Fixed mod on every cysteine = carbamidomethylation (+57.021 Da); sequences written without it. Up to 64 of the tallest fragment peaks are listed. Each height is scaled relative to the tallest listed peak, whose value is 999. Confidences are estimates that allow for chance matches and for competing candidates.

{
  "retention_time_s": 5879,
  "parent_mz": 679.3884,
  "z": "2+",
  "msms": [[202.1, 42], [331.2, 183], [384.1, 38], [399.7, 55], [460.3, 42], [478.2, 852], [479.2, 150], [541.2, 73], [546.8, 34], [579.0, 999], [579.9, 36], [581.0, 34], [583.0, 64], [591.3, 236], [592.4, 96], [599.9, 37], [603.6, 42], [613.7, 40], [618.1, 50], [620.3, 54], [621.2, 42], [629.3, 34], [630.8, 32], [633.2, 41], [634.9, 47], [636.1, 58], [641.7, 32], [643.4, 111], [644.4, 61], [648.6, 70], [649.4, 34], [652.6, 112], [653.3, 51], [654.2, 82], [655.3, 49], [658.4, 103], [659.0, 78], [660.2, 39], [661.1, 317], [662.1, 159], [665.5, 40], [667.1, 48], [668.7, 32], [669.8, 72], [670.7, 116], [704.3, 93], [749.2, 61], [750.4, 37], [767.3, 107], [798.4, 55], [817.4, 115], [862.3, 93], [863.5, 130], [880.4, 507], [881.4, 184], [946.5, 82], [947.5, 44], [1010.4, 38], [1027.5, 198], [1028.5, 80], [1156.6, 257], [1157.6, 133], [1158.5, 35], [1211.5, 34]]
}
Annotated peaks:
| m/z | ion |
|---|---|
| 331.2 | y3 +PSK |
| 478.2 | y4 +F |
| 591.3 | y5 +I |
| 704.3 | y6 +L |
| 817.4 | y7 +L |
| 946.5 | y8 +E |
| 1156.6 | y10 +PI |
| 579.0 | y10++ |
| 202.1 | b2 +SN |
| 541.2 | b5 +PIE |
| 654.2 | b6 +L |
| 767.3 | b7 +L |
| 880.4 | b8 +I |
| 1027.5 | b9 +F |
| 1211.5 | b11 +PS |
| 460.3 | y4-H2O |
| 862.3 | b8-H2O |
| 863.5 | b8-NH3 |
| 1010.4 | b9-NH3 |
| 384.1 | a4 |
| 479.2 | y4 iso1 |
| 592.4 | y5 iso1 |
| 881.4 | b8 iso1 |
| 947.5 | y8 iso1 |
| 1028.5 | b9 iso1 |
| 1157.6 | y10 iso1 |
Candidate: SNPIELLIFPSK
Chance of being right: 0.99
Elemental formula: C64H104N14O18; Mass error: -2.2 ppm; Share of listed intensity explained: 67%; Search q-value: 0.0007; Order taken from the database: S1-N2, P3-I4, P10-S11

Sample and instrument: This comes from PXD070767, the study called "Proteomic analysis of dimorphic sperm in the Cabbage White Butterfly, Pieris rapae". The sample analysed here came from Pieris rapae rapae. Experimental condition: health: wild-caught adult male. Proteins were digested with trypsin. Instrument = Orbitrap Fusion Lumos; fragmentation = CID. Fragments were measured at unit resolution, so match them within 0.5 m/z.